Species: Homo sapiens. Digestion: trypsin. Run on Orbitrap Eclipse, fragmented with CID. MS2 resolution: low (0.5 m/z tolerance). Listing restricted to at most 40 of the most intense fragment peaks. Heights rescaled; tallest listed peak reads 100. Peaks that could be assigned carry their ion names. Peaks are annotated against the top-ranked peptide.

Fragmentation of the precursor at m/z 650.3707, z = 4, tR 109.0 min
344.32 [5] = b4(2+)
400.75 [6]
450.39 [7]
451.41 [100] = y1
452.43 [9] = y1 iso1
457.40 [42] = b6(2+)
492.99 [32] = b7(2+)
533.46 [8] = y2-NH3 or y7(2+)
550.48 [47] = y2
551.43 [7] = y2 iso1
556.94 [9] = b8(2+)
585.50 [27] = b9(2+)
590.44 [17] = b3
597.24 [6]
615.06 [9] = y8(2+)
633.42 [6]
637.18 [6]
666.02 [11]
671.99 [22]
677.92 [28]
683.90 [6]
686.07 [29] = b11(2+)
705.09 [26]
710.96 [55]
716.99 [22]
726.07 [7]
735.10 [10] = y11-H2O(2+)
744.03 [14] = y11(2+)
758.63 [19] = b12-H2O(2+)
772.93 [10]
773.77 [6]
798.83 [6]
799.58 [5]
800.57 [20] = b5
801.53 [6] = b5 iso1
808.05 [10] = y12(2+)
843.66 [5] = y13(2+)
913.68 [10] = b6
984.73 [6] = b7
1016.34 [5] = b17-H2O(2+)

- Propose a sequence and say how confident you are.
  (tmtpro)-VSVPLIAQGNSYPSETTVK(tmtpro)
Probability correct: 99%

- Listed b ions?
  b3, b4, b5, b6, b7, b8, b9 and b11.

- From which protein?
  Laminin subunit gamma-1 (LAMC1, P11047), residues 604 to 622.